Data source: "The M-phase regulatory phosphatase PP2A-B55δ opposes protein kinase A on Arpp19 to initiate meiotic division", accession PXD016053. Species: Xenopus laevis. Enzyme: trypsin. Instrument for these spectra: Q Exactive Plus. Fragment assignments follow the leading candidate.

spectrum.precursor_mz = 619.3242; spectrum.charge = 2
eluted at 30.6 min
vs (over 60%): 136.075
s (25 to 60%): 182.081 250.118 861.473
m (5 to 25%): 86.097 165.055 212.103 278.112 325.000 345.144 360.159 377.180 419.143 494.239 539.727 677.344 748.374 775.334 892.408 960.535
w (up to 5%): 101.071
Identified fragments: {"136.075": "Imm-Y", "250.118": "a_2", "861.473": "y_8", "278.112": "b_2", "377.180": "b_3", "748.374": "y_7", "960.535": "y_9", "677.344": "y_6", "86.097": "Imm-L/I", "360.159": "b_3-NH3"}
Proposed sequence: NYVLASENLSK (high, 90%)
Theoretical neutral mass: 1236.6350 Da | Precursor mass error: -0.9 ppm | Share of listed intensity explained: 73% | Bond coverage: 4 of 10 | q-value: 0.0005 | Neutral mass: 1236.634 Da | Residues whose order the peaks leave open: N1-Y2, S6-K11